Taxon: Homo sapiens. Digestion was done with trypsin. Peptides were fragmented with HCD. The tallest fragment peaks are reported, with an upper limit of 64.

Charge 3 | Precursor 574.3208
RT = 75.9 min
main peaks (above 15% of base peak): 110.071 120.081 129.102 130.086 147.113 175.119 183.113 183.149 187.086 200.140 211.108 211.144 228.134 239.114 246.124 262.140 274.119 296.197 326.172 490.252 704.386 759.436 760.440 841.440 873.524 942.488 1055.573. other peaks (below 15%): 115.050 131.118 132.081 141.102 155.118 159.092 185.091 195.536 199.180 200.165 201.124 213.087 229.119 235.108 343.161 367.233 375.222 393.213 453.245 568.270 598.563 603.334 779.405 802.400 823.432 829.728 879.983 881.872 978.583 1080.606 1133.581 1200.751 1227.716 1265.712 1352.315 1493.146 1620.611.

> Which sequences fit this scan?
- LNLDPLITHTLN(deam)LDK: 99%

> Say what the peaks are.
y1 147.11
y2 262.14
y3 375.22
y4 490.25
y5 603.33
y6 704.39
y7 841.44
y8 942.49
y9 1055.57
y11 1265.71
b2 228.13
y1-H2O 129.10
y1-NH3 130.09
y7-H2O 823.43
b2-NH3 211.11
b14-NH3++ 779.41
a2 200.14
internal LDP 326.17
internal NLD 343.16
internal ITHT 453.25
imm. H 110.07

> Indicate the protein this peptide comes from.
Alcohol dehydrogenase 6 (ADH6, P28332), residues 341 to 355.

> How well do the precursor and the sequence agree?
Using the theoretical m/z of 574.3208, one obtains an error of -0.1 ppm.

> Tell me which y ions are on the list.
y1, y2, y3, y4, y5, y6, y7, y8, y9 and y11.